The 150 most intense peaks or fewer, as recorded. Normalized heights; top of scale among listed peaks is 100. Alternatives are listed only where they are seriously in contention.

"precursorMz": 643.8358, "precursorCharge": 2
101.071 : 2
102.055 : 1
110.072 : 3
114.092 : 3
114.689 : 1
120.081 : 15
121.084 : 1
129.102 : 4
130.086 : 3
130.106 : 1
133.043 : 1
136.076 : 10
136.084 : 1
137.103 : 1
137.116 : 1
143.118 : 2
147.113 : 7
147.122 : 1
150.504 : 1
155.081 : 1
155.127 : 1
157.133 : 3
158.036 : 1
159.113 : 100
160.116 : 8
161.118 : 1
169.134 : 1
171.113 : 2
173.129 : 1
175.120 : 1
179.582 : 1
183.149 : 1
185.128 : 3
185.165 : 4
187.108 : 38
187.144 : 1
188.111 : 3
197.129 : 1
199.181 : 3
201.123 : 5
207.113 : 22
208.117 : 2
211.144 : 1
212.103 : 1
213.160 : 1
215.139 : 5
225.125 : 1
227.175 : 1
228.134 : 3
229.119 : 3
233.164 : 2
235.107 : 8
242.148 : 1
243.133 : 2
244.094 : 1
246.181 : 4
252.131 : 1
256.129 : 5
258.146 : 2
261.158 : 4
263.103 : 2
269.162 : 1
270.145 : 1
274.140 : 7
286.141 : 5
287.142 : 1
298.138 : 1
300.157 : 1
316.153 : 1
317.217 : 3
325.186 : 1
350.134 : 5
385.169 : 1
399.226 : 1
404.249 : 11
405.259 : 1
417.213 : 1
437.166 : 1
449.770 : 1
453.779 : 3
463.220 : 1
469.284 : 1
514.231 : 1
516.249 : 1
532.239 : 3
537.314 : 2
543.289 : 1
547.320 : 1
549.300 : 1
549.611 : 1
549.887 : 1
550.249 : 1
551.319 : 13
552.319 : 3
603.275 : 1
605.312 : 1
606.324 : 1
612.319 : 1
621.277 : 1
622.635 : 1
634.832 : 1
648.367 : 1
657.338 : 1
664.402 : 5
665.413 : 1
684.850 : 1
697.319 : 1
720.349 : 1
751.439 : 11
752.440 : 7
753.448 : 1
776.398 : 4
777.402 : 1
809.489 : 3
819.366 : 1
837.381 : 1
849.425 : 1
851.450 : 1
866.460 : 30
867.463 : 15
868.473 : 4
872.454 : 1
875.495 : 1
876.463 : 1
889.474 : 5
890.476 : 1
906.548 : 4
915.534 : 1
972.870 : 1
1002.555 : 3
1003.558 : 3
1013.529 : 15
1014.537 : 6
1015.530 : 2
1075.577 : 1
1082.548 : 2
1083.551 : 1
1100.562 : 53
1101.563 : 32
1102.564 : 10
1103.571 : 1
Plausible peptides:
1) SVSFDSLFSAVK (confidence 0.99)
Modified residues: none
Formula: C59H91N13O19
Matched intensity: 76%
Backbone bonds with an ion: 10 of 11
Protein: Glutamate carboxypeptidase 2 (FOLH1, Q04609)
Residues: 626-637
Annotation:
* 147.11 = y1
* 246.18 = y2
* 317.22 = y3
* 404.25 = y4
* 551.32 = y5
* 664.40 = y6
* 751.44 = y7
* 866.46 = y8
* 1013.53 = y9
* 1100.56 = y10
* 187.11 = b2
* 274.14 = b3
* 129.10 = y1-H2O
* 130.09 = y1-NH3
* 1082.55 = y10-H2O
* 256.13 = b3-H2O
* 159.11 = a2
* 634.83 = precursor-H2O++
* 143.12 = AV-CO internal
* 171.11 = AV internal
* 173.13 = SL-CO internal
* 201.12 = SL internal
* 207.11 = SF-CO internal
* 233.16 = LF-CO internal
* 235.11 = SF internal
* 258.15 = SAV internal
* 261.16 = LF internal
* 263.10 = FD internal
* 350.13 = SFD internal
* 437.17 = SFDS internal
* 463.22 = FDSL internal
* 120.08 = immonium F
* 121.08 = immonium F isotope
* 130.11 = y1-H2O isotope
* 160.12 = a2 isotope
* 161.12 = a2 2nd isotope
* 188.11 = b2 isotope
* 208.12 = SF-CO internal isotope
* 552.32 = y5 isotope
* 752.44 = y7 isotope
* 753.45 = y7 2nd isotope
* 867.46 = y8 isotope
* 868.47 = y8 2nd isotope
* 1014.54 = y9 isotope
* 1083.55 = y10-H2O isotope
* 1101.56 = y10 isotope
* 1102.56 = y10 2nd isotope
* 1103.57 = y10 3rd isotope

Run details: organism=Homo sapiens. Experimental condition: material: prostate tissue, FFPE radical prostatectomy; extract: whole cell protein extract, FASP digest; method: super-SILAC spike-in, SAX fractionation, Q Exactive. Dissociation method: HCD.